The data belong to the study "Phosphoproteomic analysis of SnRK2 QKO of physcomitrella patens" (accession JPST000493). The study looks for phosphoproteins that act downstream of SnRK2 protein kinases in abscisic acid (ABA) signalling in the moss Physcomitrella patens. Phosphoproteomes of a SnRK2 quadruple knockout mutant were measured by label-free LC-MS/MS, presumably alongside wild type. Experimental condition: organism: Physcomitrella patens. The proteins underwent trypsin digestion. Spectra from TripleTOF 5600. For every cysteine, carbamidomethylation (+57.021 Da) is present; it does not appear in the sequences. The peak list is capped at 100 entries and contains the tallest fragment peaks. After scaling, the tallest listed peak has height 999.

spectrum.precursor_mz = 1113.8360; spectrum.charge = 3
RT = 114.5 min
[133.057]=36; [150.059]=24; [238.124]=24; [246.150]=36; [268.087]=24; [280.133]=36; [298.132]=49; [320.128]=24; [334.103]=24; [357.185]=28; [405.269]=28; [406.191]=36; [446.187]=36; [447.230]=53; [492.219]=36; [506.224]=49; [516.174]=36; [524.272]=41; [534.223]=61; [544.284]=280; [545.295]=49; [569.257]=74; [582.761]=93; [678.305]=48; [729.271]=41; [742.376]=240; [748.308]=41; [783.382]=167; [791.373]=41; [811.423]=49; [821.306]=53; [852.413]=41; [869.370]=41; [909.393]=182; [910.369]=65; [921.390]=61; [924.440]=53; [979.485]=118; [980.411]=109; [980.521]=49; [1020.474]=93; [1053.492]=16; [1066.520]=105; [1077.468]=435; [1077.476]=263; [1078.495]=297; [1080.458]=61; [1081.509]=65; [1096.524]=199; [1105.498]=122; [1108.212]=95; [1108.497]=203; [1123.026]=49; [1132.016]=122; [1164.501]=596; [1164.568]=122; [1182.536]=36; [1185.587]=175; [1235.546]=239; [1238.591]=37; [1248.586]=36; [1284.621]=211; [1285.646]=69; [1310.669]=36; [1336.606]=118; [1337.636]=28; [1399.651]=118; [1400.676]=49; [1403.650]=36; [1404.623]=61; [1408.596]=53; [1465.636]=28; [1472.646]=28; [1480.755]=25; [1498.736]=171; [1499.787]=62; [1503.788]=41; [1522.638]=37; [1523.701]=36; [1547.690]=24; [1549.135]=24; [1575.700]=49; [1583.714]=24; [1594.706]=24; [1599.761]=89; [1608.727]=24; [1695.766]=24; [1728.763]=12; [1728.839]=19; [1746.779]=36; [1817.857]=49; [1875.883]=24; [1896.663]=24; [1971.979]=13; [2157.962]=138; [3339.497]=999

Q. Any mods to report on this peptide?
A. Yes (oxidation on M17 and phosphorylation on S26).

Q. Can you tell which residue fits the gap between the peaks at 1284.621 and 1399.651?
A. The separation is 115.030, consistent with aspartate (D) at residue mass 115.027.

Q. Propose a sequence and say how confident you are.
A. {"DVGPAETLSSEVVDVTM(ox)ADATASPAS(ph)PTPSNAR": "98%"}

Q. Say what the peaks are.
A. 447.230 is y(4); 544.284 is y(5); 742.376 is y(7); 909.393 is y(8); 980.411 is y(9); 1077.476 is y(10); 1164.501 is y(11); 582.761 is y(11)^2; 1235.546 is y(12); 1336.606 is y(13); 1522.638 is y(15); 921.390 is y(18)^2; 569.257 is b(6); 783.382 is b(8); 1284.621 is b(13); 1399.651 is b(14); 1498.736 is b(15); 1599.761 is b(16); 1746.779 is b(17); 1817.857 is b(18); 446.187 is y(8)-H2O^2; 979.485 is y(10)-H3PO4; 1066.520 is y(11)-H3PO4; 1238.591 is y(13)-H3PO4; 1575.700 is y(16)-H2O; 852.413 is b(9)-H2O; 2157.962 is b(22)-H2O; 3339.497 is parent; 320.128 is int. TM(ox)A

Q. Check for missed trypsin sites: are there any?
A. It has none.

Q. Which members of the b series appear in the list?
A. b6, b8, b13, b14, b15, b16, b17 and b18.

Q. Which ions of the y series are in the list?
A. y4, y5, y7, y8, y9, y10, y11, y12, y13, y15 and y18.

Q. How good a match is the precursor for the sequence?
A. The m/z calculates to 1113.8360, so the error is 0.0 ppm.